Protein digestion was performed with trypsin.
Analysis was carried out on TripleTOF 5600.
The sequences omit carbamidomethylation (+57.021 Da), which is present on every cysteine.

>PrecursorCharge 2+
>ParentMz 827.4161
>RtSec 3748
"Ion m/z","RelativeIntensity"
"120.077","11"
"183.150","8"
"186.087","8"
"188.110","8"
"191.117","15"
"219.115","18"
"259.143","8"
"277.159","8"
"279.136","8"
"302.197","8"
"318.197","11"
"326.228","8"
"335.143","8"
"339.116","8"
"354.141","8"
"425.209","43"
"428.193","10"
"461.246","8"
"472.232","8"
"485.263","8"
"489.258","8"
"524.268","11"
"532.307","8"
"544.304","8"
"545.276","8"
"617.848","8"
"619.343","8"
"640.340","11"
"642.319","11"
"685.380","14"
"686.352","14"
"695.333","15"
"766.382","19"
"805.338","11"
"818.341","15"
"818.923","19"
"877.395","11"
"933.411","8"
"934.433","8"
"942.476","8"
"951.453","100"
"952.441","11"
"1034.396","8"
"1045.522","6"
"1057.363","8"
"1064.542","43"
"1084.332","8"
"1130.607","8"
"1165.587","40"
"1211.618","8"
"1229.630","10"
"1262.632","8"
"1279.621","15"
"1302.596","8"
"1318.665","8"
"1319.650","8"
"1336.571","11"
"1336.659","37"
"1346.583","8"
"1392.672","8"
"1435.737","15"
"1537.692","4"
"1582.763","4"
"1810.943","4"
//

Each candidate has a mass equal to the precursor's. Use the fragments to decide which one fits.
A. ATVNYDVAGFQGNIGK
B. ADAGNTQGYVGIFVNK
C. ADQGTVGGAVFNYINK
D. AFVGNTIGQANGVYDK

Selected: D, AFVGNTIGQANGVYDK.

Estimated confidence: 99%
What each peak is: GQ internal at 186.087, a2 at 191.117, b2 at 219.115, y3 at 425.209, y4 at 524.268, b7-H2O at 685.380, b7-NH3 at 686.352, y6 at 695.333, y7 at 766.382, y8-NH3 at 877.395, y9-NH3 at 934.433, b10-NH3 at 942.476, y9 at 951.453, y10 at 1064.542, y11 at 1165.587, b13-H2O at 1211.618, b13 at 1229.630, y12 at 1279.621, y13-H2O at 1318.665, y13 at 1336.659, b14 at 1392.672, y14 at 1435.737, y15 at 1582.763